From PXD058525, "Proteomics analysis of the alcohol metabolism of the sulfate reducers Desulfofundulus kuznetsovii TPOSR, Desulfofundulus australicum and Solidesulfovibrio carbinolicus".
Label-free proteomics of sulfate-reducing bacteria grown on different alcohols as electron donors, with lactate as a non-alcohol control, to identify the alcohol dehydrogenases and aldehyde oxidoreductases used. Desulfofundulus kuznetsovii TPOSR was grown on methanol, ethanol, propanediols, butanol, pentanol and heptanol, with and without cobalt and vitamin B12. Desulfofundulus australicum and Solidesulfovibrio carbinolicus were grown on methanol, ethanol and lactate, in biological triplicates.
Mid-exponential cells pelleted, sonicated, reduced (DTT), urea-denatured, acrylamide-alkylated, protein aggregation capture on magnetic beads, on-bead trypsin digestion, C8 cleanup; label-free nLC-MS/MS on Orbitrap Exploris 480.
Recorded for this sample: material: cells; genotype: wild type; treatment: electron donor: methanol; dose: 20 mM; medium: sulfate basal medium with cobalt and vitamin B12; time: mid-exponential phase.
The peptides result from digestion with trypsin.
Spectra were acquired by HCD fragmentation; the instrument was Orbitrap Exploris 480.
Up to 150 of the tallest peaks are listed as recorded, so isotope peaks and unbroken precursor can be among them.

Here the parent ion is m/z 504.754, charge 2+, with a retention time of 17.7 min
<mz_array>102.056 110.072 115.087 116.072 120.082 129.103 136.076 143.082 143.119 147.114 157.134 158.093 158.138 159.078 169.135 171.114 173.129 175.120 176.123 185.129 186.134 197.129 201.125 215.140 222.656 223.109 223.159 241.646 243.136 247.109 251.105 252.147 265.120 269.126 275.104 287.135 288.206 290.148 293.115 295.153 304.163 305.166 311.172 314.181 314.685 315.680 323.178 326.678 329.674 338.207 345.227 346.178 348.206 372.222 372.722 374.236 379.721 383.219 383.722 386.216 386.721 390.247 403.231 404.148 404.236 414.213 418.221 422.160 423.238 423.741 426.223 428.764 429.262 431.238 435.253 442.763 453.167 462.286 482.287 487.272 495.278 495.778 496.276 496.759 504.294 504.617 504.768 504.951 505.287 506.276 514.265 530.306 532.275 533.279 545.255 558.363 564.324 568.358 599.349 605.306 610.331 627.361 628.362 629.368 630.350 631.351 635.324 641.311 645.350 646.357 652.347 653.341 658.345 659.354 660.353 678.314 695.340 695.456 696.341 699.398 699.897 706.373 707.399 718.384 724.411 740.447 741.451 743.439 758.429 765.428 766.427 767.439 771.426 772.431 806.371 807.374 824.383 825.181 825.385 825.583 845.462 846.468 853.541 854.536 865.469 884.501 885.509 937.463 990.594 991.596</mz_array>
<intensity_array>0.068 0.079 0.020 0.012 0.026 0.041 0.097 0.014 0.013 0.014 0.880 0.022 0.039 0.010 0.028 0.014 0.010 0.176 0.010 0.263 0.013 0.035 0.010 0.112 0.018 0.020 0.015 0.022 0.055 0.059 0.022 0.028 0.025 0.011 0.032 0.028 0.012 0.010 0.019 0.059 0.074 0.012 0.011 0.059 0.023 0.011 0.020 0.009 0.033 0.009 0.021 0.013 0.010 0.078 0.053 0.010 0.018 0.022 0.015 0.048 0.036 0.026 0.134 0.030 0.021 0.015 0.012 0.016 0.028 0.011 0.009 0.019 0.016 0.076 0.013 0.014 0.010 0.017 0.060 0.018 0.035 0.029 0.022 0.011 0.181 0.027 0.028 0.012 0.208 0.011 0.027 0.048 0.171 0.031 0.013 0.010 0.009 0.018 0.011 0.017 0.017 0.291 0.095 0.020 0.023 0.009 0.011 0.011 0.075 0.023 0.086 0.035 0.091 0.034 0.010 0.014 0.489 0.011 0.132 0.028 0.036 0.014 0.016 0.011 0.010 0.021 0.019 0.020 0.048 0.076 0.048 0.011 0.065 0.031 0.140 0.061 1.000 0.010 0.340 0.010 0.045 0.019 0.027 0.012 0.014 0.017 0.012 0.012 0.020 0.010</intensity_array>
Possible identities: {"AIEYEVER": "99%"}
Modifications: none; Chemical formula: C44H69N11O16; Calculated mass: 1007.4924 Da; Intensity explained: 56%; Source protein: Aspartyl/glutamyl-tRNA(Asn/Gln) amidotransferase subunit B (gatB, A0A4P6HP37); Residues: 226-233; Measured neutral mass: 1007.493 Da
Peak annotations:
| m/z | ion |
|---|---|
| 175.120 | y(1) |
| 304.163 | y(2) |
| 403.231 | y(3) |
| 532.275 | y(4) |
| 695.340 | y(5) |
| 824.383 | y(6) |
| 937.463 | y(7) |
| 185.129 | b(2) |
| 158.093 | y(1)-NH3 |
| 287.135 | y(2)-NH3 |
| 514.265 | y(4)-H2O |
| 678.314 | y(5)-NH3 |
| 806.371 | y(6)-H2O |
| 157.134 | a(2) |
| 215.140 | internal IE-CO |
| 243.136 | internal IE |
| 265.120 | internal EY-CO |
| 275.104 | internal EY-H2O |
| 293.115 | internal EY |
| 404.148 | internal EYE-H2O |
| 422.160 | internal EYE |
| 102.056 | immonium E |
| 136.076 | immonium Y |
| 158.138 | a(2) M+1 |
| 176.123 | y(1) M+1 |
| 186.134 | b(2) M+1 |
| 305.166 | y(2) M+1 |
| 404.236 | y(3) M+1 |
| 533.279 | y(4) M+1 |
| 696.341 | y(5) M+1 |
| 807.374 | y(6)-H2O M+1 |
| 825.385 | y(6) M+1 |
Further peaks fit a co-eluting peptide: LGVNHHLIPVNAAR/3 at m/z 504.29, with b(2) 171.114, y(4) 431.238, y(5) 530.306, y(6) 627.361, b(6) 658.345, y(7) 740.447, b(7) 771.426, y(9) 990.594